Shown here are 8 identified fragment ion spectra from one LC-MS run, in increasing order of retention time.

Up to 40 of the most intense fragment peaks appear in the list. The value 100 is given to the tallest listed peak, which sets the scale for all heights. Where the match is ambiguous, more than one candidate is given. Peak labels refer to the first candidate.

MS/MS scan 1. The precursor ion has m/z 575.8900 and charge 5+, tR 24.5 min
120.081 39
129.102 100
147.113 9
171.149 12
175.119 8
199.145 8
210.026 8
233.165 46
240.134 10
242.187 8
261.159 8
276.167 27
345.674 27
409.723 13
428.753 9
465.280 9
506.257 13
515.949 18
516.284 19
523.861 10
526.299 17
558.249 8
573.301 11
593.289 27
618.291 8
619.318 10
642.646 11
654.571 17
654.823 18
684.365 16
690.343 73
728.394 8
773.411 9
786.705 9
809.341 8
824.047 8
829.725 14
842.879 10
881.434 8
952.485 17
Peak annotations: 175.119 y1; 276.167 y2; 506.257 y4; 593.289 y5; 690.343 y6; 345.674 y6(2+); 409.723 y7(2+); 515.949 y13(3+); 573.301 y15(3+); 786.705 y21(3+); 829.725 y22(3+); 523.861 y23(5+); 261.159 b2; 842.879 b15-NH3(2+); 233.165 a2; 242.187 internal-LK; 120.081 immonium F; 516.284 y13(3+) 13C
Sequence: FLKEDTGETHGDTRNDKIKPSTETR
Confidence in the match: 0.90

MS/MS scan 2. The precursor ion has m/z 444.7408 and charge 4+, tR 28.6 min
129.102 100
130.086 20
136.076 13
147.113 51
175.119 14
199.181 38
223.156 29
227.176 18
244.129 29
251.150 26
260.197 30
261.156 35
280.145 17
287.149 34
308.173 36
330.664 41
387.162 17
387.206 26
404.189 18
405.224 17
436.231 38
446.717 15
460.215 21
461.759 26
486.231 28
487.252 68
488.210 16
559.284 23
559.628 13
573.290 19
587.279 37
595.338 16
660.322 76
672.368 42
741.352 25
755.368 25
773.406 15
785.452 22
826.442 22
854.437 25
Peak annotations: 147.113 y1; 261.156 y2; 487.252 y4; 244.129 y4(2+); 308.173 y5(2+); 672.368 y6; 785.452 y7; 461.759 y8(2+); 595.338 y11(2+); 559.628 y15(3+); 486.231 b4; 587.279 b5; 741.352 b7; 854.437 b8; 129.102 y1-H2O; 130.086 y1-NH3; 559.284 a5; 826.442 a8; 387.162 internal-DRD; 405.224 internal-PGLH; 488.210 internal-DRDT
Sequence: VDRDTPGLHIGKPENK
Confidence in the match: 0.99

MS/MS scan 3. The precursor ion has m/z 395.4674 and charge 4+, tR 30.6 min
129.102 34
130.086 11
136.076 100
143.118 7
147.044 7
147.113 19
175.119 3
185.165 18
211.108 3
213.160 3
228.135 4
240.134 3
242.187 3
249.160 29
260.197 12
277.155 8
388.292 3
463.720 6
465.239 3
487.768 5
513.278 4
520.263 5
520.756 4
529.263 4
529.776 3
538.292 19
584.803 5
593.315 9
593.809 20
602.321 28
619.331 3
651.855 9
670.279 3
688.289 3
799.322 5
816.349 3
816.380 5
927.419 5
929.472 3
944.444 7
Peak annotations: 147.113 y1; 260.197 y2; 388.292 y3; 487.768 y8(2+); 538.292 y9(2+); 602.321 y10(2+); 651.855 y11(2+); 277.155 b2; 129.102 y1-H2O; 130.086 y1-NH3; 242.187 y2-H2O; 529.776 y9-NH3(2+); 593.315 y10-H2O(2+); 593.809 y10-NH3(2+); 249.160 a2; 185.165 internal-LV-CO; 213.160 internal-LV; 228.135 internal-VQ; 136.076 immonium Y
Sequence: YLVQTGRDEEKLK
Confidence in the match: 0.99

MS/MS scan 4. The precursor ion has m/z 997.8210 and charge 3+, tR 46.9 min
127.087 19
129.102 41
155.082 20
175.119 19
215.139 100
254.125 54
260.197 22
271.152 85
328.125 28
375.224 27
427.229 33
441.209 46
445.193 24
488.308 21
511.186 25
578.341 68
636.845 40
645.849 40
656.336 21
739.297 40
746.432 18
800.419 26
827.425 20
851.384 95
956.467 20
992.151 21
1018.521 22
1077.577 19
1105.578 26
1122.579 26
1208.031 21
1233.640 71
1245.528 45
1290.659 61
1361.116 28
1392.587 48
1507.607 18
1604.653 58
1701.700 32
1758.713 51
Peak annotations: 215.139 y2; 827.425 y7; 956.467 y8; 851.384 y15(2+); 271.152 b2; 578.341 b5; 746.432 b7; 1105.578 b11; 645.849 b13(2+); 800.419 b16(2+); 254.125 b2-NH3; 636.845 b13-H2O(2+); 1077.577 a11; 992.151 precursor-NH3(3+); 127.087 internal-GP-CO; 155.082 internal-GP; 441.209 internal-PAGTN
Sequence: NRPPLPAGTNSKGPPDFSSDEEREPTPV
Confidence in the match: 0.90

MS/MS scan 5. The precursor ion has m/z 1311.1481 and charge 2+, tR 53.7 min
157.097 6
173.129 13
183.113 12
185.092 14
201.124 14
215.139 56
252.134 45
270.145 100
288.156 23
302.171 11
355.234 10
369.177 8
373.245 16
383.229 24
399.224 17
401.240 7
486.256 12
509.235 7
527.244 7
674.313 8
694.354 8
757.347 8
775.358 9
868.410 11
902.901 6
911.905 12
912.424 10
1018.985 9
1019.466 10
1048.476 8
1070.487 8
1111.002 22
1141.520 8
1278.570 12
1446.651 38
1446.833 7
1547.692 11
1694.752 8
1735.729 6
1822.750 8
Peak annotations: 215.139 y2; 302.171 y3; 399.224 y4; 486.256 y5; 694.354 y7; 868.410 y9; 1018.985 y21(2+); 201.124 b2; 288.156 b3; 401.240 b4; 183.113 b2-H2O; 270.145 b3-H2O; 383.229 b4-H2O; 173.129 a2; 373.245 a4; 157.097 internal-PS-CO; 185.092 internal-PS; 369.177 internal-PSPS; 527.244 internal-PSPSSA
Sequence: VTSIPSPSSAFTPAHATTSSHASPSPV
Confidence in the match: 0.90

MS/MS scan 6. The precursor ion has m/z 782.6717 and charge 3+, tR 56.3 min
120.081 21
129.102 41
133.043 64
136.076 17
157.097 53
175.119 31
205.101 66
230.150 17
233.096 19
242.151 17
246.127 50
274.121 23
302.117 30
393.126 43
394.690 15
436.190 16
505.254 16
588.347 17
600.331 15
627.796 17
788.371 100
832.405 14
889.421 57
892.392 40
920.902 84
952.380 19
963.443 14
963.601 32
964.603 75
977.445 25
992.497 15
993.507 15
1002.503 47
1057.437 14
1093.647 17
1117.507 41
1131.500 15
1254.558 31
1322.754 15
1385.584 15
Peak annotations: 175.119 y1; 505.254 y4; 788.371 y7; 394.690 y7(2+); 889.421 y8; 1002.503 y9; 627.796 y11(2+); 892.392 y16(2+); 920.902 y17(2+); 977.445 y18(2+); 233.096 b2; 393.126 b3; 205.101 a2; 246.127 internal-C[Carbamidomethyl]I-CO; 274.121 internal-C[Carbamidomethyl]I; 133.043 immonium C(cam)
Sequence: TMC[Carbamidomethyl]IGPEGDMHDITPGEC[Carbamidomethyl]AVR
Confidence in the match: 0.99

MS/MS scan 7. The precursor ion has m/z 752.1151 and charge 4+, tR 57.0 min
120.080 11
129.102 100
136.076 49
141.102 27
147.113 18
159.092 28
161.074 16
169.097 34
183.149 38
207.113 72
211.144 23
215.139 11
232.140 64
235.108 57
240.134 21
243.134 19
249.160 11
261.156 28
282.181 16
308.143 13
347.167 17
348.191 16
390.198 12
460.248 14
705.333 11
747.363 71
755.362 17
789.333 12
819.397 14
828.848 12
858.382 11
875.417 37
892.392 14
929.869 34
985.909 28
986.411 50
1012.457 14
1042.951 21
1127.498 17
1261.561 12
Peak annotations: 232.140 y2; 347.167 y3; 460.248 y4; 747.363 y7; 875.417 y8; 755.362 y13(2+); 235.108 b2; 348.191 b3; 207.113 a2; 215.139 internal-IE-CO; 243.134 internal-IE; 120.080 immonium F; 136.076 immonium Y
Sequence: AYIEFKTEADAEKTFEEKQGTEIDGR
Confidence in the match: 0.90

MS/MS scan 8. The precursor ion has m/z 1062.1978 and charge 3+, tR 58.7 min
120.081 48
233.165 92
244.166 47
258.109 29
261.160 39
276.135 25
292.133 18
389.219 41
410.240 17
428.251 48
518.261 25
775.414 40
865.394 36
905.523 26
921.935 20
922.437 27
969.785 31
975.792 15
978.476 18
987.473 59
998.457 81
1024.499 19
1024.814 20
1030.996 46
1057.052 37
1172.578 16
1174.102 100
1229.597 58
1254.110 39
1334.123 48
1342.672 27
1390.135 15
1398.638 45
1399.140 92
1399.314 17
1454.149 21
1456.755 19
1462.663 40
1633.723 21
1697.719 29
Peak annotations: 292.133 y2; 775.414 y6; 905.523 y16(2+); 1024.499 y26(3+); 261.160 b2; 389.219 b3; 518.261 b4; 865.394 b14(2+); 921.935 b15(2+); 978.476 b16(2+); 233.165 a2; 120.081 immonium F; 922.437 b15(2+) 13C
Sequence: LFQEC[Carbamidomethyl]C[Carbamidomethyl]PHSTDRVVLIGGKPDRVVEC[Carbamidomethyl]I
Confidence in the match: 0.90

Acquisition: This sample is of Homo sapiens origin. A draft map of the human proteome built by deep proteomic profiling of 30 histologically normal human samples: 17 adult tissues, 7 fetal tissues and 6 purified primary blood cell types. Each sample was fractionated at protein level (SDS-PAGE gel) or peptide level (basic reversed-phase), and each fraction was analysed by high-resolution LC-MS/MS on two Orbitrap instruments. Sample details: clinical group: histologically normal; time: fetal; material: liver; extract: basic reversed-phase peptide fractionation; method: basic reversed-phase fractionation, LTQ Orbitrap Elite; fraction: 30. Note that fragmentation was by HCD.